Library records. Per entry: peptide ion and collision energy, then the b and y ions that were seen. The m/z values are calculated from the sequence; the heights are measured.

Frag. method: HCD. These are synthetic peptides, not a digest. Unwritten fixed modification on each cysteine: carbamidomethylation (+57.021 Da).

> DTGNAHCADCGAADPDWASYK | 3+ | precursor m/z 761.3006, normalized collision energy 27
147.1128 (12%) "y1",
217.0819 (12%) "b2",
397.2082 (8%) "y3",
414.1587 (5%) "b8 2+",
433.7058 (57%) "y7 2+",
468.2453 (12%) "y4",
471.6721 (5%) "b9 2+",
551.6875 (7%) "b10 2+",
580.1982 (24%) "b11 2+",
615.7167 (33%) "b12 2+",
651.2353 (6%) "b13 2+",
654.3246 (18%) "y5",
708.7488 (7%) "b14 2+",
769.3515 (7%) "y6",
827.3101 (6%) "b8",
866.4043 (100%) "y7",
942.3370 (16%) "b9",
981.4312 (49%) "y8",
1033.4100 (11%) "y19 2+",
1052.4684 (51%) "y9",
1159.3892 (13%) "b11",
1180.5270 (12%) "y11",
1230.4263 (10%) "b12",
1416.4904 (15%) "b14"

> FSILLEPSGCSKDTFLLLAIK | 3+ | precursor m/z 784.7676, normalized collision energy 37
147.1128 (59%) "y1",
235.1077 (79%) "b2",
260.1969 (60%) "y2",
331.2340 (53%) "y3",
348.1918 (42%) "b3",
409.2809 (8%) "y7 2+",
444.3181 (32%) "y4",
461.2758 (15%) "b4",
557.4021 (15%) "y5",
660.3369 (11%) "b12 2+",
670.4861 (8%) "y6",
703.4025 (5%) "b6",
704.8970 (4%) "y12 2+",
733.4078 (10%) "y13 2+",
776.9238 (19%) "y14 2+",
825.4502 (100%) "y15 2+",
889.9715 (10%) "y16 2+",
918.6023 (6%) "y8",
946.5135 (4%) "y17 2+",
1003.0555 (5%) "y18 2+",
1033.6292 (14%) "y9",
1248.7562 (13%) "y11",
1319.6664 (18%) "b12",
1408.7869 (5%) "y12",
1552.8403 (4%) "y14",
1649.8931 (11%) "y15"

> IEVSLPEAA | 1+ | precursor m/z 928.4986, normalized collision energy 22
161.0921 (1%) "y2",
243.1339 (1%) "b2",
290.1347 (1%) "y3",
342.2024 (2%) "b3",
387.1874 (100%) "y4",
429.2344 (6%) "b4",
500.2715 (5%) "y5",
542.3184 (22%) "b5",
587.3035 (5%) "y6",
686.3719 (3%) "y7",
768.4138 (3%) "b7",
815.4146 (1%) "y8",
839.4509 (9%) "b8"

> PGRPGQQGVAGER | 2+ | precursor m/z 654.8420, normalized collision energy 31
175.1190 (52%) "y1",
311.1826 (56%) "b3",
361.1830 (4%) "y3",
499.7543 (13%) "y10 2+",
567.7861 (15%) "b12 2+",
577.8049 (9%) "y11 2+",
588.3100 (4%) "y6",
593.3154 (5%) "b6",
606.3156 (4%) "y12 2+",
721.3740 (4%) "b7",
877.4639 (8%) "b9",
948.5010 (9%) "b10",
998.5014 (100%) "y10",
1134.5651 (43%) "b12"

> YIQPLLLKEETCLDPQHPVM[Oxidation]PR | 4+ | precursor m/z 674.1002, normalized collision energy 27
272.1717 (2%) "y2",
277.1547 (28%) "b2",
308.1678 (2%) "y5 2+",
376.6972 (6%) "y6 2+",
405.2133 (19%) "b3",
489.2529 (46%) "y8 2+",
546.7664 (4%) "y9 2+",
603.3084 (6%) "y10 2+",
615.3283 (20%) "y5",
618.2942 (10%) "y15 3+",
655.9889 (11%) "y16 3+",
683.3237 (6%) "y11 2+",
693.6836 (6%) "y17 3+",
693.6909 (6%) "b17 3+",
731.3782 (6%) "y18 3+",
733.8476 (5%) "y12 2+",
752.3872 (6%) "y6",
763.7292 (100%) "y19 3+",
798.3689 (3%) "y13 2+",
806.4153 (20%) "y20 3+",
840.4273 (4%) "b21 3+",
844.1100 (3%) "y21 3+",
862.8902 (6%) "y14 2+",
880.4458 (2%) "y7",
926.9377 (6%) "y15 2+",
977.4985 (6%) "y8",
983.4797 (3%) "y16 2+"

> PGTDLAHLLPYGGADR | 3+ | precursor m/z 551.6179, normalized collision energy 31
155.0815 (3%) "b2",
175.1190 (8%) "y1",
256.1292 (2%) "b3",
319.6483 (1%) "y6 2+",
346.6718 (62%) "b7 2+",
361.1830 (1%) "y3",
368.1747 (22%) "y7 2+",
371.1561 (4%) "b4",
403.2138 (34%) "b8 2+",
418.2045 (2%) "y4",
424.7167 (2%) "y8 2+",
459.7558 (6%) "b9 2+",
475.2259 (16%) "y5",
484.2402 (1%) "b5",
549.7881 (3%) "y10 2+",
555.2773 (9%) "b6",
585.3067 (1%) "y11 2+",
638.2892 (15%) "y6",
641.8488 (1%) "y12 2+",
692.3362 (25%) "b7",
699.3622 (1%) "y13 2+",
735.3420 (100%) "y7",
749.8860 (3%) "y14 2+",
778.3968 (9%) "y15 2+",
805.4203 (11%) "b8",
848.4261 (17%) "y8",
918.5043 (8%) "b9",
961.5101 (8%) "y9",
1098.5691 (2%) "y10",
1169.6062 (1%) "y11"

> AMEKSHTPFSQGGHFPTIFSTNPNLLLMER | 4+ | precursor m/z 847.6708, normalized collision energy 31
175.1190 (36%) "y1",
203.0849 (8%) "b2",
304.1616 (10%) "y2",
435.2020 (22%) "y3",
493.2786 (32%) "y8 2+",
547.2545 (7%) "b5",
548.2861 (46%) "y4",
614.2860 (14%) "b17 3+",
661.3702 (50%) "y5",
677.3558 (5%) "y17 3+",
684.3134 (10%) "b6",
701.0035 (5%) "b19 3+",
730.0142 (4%) "b20 3+",
748.3410 (15%) "b14 2+",
774.4542 (35%) "y6",
785.3610 (22%) "b7",
821.8752 (26%) "b15 2+",
888.4971 (23%) "y7",
920.9254 (15%) "b17 2+",
947.4657 (6%) "b26 3+",
977.4674 (37%) "b18 2+",
985.5499 (100%) "y8",
1029.4822 (7%) "b9",
1051.0016 (15%) "b19 2+",
1099.5929 (14%) "y9",
1200.6405 (7%) "y10",
1202.0630 (7%) "b22 2+",
1287.6726 (6%) "y11"

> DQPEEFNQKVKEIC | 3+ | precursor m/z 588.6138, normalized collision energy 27
179.0485 (16%) "y1",
244.0928 (40%) "b2",
292.1326 (5%) "y2",
421.1751 (1%) "y3",
509.7711 (1%) "y8 2+",
549.2701 (5%) "y4",
583.3054 (5%) "y9 2+",
647.8267 (8%) "y10 2+",
648.3385 (6%) "y5",
712.3480 (5%) "y11 2+",
760.8743 (100%) "y12 2+",
776.4335 (2%) "y6",
904.4921 (1%) "y7",
1018.5350 (1%) "y8",
1165.6034 (1%) "y9",
1294.6460 (1%) "y10"

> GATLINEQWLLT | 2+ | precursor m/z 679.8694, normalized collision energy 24
120.0655 (33%) "y1",
129.0659 (2%) "b2",
230.1135 (28%) "b3",
233.1496 (100%) "y2",
343.1976 (55%) "b4",
346.2336 (6%) "y3",
456.2816 (47%) "b5",
532.3130 (13%) "y4",
570.3246 (7%) "b6",
660.3715 (7%) "y5",
699.3672 (10%) "b7",
789.4141 (3%) "y6",
827.4258 (15%) "b8",
903.4570 (14%) "y7",
1013.5051 (63%) "b9",
1016.5411 (6%) "y8",
1126.5891 (84%) "b10",
1129.6252 (2%) "y9",
1239.6732 (9%) "b11"

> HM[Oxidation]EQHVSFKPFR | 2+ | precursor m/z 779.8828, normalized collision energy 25
285.1016 (53%) "b2",
419.2401 (96%) "y3",
547.3351 (30%) "y4",
679.2617 (23%) "b5",
711.3533 (100%) "y11 2+",
778.3301 (39%) "b6",
781.4355 (66%) "y6",
880.5040 (20%) "y7",
1012.4305 (19%) "b8",
1017.5629 (38%) "y8",
1140.5255 (24%) "b9",
1274.6641 (43%) "y10"

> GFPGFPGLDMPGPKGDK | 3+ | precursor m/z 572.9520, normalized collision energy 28
147.1128 (4%) "y1",
205.0972 (7%) "b2",
302.1499 (24%) "b3",
319.1612 (2%) "y3",
349.6952 (13%) "y7 2+",
359.1714 (2%) "b4",
415.2155 (9%) "y8 2+",
472.7289 (2%) "y9 2+",
506.2398 (4%) "b5",
529.2710 (1%) "y10 2+",
544.3090 (2%) "y5",
557.7817 (6%) "y11 2+",
601.3304 (4%) "y6",
606.3081 (100%) "y12 2+",
679.8423 (13%) "y13 2+",
698.3832 (26%) "y7",
708.3530 (15%) "y14 2+",
756.8794 (46%) "y15 2+",
829.4236 (8%) "y8",
944.4506 (5%) "y9",
1057.5347 (1%) "y10",
1114.5562 (2%) "y11",
1211.6089 (8%) "y12"

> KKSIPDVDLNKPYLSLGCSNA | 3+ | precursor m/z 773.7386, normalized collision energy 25
129.1022 (51%) "b2 2+",
204.0979 (30%) "y2",
257.1972 (9%) "b2",
291.1299 (22%) "y3",
442.2478 (9%) "b8 2+",
451.1606 (13%) "y4",
457.3133 (28%) "b4",
508.1820 (17%) "y5",
619.8588 (43%) "b11 2+",
669.3930 (11%) "b6",
749.9169 (19%) "b13 2+",
806.4589 (79%) "b14 2+",
849.9749 (64%) "b15 2+",
906.5169 (100%) "b16 2+",
935.0276 (46%) "b17 2+",
1015.0430 (50%) "b18 2+",
1058.5590 (19%) "b19 2+"

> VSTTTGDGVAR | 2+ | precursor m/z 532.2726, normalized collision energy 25
175.1190 (4%) "y1",
187.1077 (48%) "b2",
246.1561 (14%) "y2",
288.1554 (5%) "b3",
338.1747 (5%) "y7 2+",
345.2245 (3%) "y3",
388.6985 (9%) "y8 2+",
389.2031 (12%) "b4",
402.2459 (24%) "y4",
439.2223 (60%) "y9 2+",
482.7383 (19%) "y10 2+",
490.2508 (8%) "b5",
517.2729 (18%) "y5",
547.2722 (1%) "b6",
574.2944 (100%) "y6",
662.2991 (3%) "b7",
675.3420 (93%) "y7",
719.3206 (1%) "b8",
776.3897 (60%) "y8",
818.3890 (1%) "b9",
877.4374 (62%) "y9",
889.4261 (1%) "b10",
964.4694 (31%) "y10"

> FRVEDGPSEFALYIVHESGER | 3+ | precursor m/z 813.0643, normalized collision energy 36
175.1190 (28%) "y1",
304.1768 (3%) "b2",
357.6619 (32%) "y6 2+",
361.1830 (5%) "y3",
407.1961 (8%) "y7 2+",
444.7141 (3%) "b8 2+",
448.2150 (34%) "y4",
509.2354 (14%) "b9 2+",
532.2878 (6%) "b4",
545.2698 (8%) "y9 2+",
577.2576 (35%) "y5",
582.7697 (11%) "b10 2+",
601.8118 (4%) "y10 2+",
618.2882 (11%) "b11 2+",
647.3148 (55%) "b5",
704.3362 (19%) "b6",
714.3165 (67%) "y6",
813.3849 (100%) "y7",
888.4210 (12%) "b8",
895.9390 (3%) "y16 2+",
926.4690 (51%) "y8",
1017.4636 (57%) "b9",
1067.5081 (3%) "y19 2+",
1067.5156 (3%) "b19 2+",
1089.5323 (46%) "y9",
1164.5320 (14%) "b10",
1202.6165 (22%) "y10",
1235.5691 (32%) "b11",
1273.6536 (13%) "y11",
1348.6532 (20%) "b12",
1420.7219 (5%) "y12",
1511.7166 (6%) "b13"